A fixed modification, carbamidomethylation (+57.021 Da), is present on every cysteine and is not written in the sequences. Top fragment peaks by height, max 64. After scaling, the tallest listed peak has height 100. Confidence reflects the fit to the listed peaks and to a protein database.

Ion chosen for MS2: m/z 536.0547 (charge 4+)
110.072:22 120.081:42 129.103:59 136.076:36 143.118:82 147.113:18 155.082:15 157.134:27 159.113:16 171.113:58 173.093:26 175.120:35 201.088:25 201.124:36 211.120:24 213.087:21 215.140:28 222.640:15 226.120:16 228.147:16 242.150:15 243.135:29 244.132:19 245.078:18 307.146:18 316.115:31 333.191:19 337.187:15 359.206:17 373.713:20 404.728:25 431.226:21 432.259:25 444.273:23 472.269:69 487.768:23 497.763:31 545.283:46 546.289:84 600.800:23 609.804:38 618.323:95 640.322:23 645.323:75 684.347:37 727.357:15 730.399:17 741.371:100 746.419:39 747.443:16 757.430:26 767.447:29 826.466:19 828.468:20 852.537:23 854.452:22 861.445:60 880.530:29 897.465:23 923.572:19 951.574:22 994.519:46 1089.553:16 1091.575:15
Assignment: VALEGLRPTIPPGISPHVCK, fairly high, 90%
Modifications: only the fixed ones
Monoisotopic mass: 2140.1827 Da
Precursor mass error: +3.3 ppm
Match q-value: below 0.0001
Source protein: Scaffold protein ILK (ILK, Q13418)
Organism: Homo sapiens
Observed mass: 2140.190 Da
Stretches of unproven order: V1-A2, L3-I10, G13-I14, P16-V18
Peak identities:
110.072 → imm. H
129.103 → y1-H2O
143.118 → a2
147.113 → y1
171.113 → b2
307.146 → y2
497.763 → y9++
546.289 → y10++
640.322 → y5
727.357 → y6
897.465 → y8
994.519 → y9
1091.575 → y10

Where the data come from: Material from Homo sapiens was analysed. Sample conditions: material: integrin adhesion complexes from keratinocytes; time: 72 h culture; extract: DTBP-crosslinked integrin adhesion complex isolation, in-gel trypsin digestion. The proteins were cleaved with trypsin. What were the spectra measured on? Q Exactive HF.